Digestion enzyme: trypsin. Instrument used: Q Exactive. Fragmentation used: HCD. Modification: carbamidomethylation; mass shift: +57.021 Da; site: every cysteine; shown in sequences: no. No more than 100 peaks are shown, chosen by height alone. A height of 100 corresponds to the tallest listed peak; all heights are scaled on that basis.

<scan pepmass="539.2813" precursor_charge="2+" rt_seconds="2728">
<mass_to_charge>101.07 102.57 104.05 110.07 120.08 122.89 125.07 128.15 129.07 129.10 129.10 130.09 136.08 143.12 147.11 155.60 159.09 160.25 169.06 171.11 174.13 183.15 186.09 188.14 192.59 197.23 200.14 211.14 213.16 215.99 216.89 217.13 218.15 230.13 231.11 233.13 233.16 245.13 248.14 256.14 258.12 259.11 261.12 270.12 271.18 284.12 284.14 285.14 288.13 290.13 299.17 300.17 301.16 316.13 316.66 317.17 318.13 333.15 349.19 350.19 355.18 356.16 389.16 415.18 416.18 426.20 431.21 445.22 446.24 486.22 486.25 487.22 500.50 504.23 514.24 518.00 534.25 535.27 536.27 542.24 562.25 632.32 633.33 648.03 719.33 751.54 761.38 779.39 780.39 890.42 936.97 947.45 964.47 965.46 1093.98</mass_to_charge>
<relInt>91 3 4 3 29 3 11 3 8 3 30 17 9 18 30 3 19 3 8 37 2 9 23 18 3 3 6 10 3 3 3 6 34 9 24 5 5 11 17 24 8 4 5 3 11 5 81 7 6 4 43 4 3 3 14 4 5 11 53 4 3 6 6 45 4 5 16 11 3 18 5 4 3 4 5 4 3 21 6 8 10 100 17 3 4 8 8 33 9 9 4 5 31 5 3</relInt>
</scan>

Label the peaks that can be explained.
101.07 (imm Q) | 104.05 (imm M) | 120.08 (imm F) | 129.10 (y1-H2O) | 130.09 (y1-NH3) | 143.12 (a2) | 147.11 (y1) | 159.09 (imm W) | 171.11 (b2) | 186.09 (int GQ) | 200.14 (y2-H2O) | 217.13 (int FP-CO) | 218.15 (y2) | 245.13 (int FP) | 256.14 (int PW-CO) | 271.18 (a3) | 284.14 (int PW) | 285.14 (int PW isotope) | 290.13 (int WM-CO) | 299.17 (b3) | 300.17 (b3 isotope) | 316.66 (y5 2+) | 317.17 (y5 2+ isotope) | 318.13 (int WM) | 333.15 (int GQF) | 349.19 (y3) | 350.19 (y3 isotope) | 389.16 (int WMA) | 415.18 (int PWM) | 416.18 (int PWM isotope) | 431.21 (int FPW) | 446.24 (b4) | 486.22 (int PWMA) | 487.22 (int PWMA isotope) | 535.27 (y4) | 536.27 (y4 isotope) | 562.25 (int FPWM) | 632.32 (y5) | 633.33 (y5 isotope) | 779.39 (y6) | 780.39 (y6 isotope) | 890.42 (y7-NH3) | 947.45 (y8-NH3) | 964.47 (y8)

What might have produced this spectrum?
{"LGQFPWMAK": "99%"}

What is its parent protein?
Peptidase S1 domain-containing protein (BOX15_Mlig007235g4, A0A267FJZ0), residues 58 to 66; number of other genes with the same peptide: 2.

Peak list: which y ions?
y1, y2, y3, y4, y5, y6 and y8.

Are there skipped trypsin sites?
None present.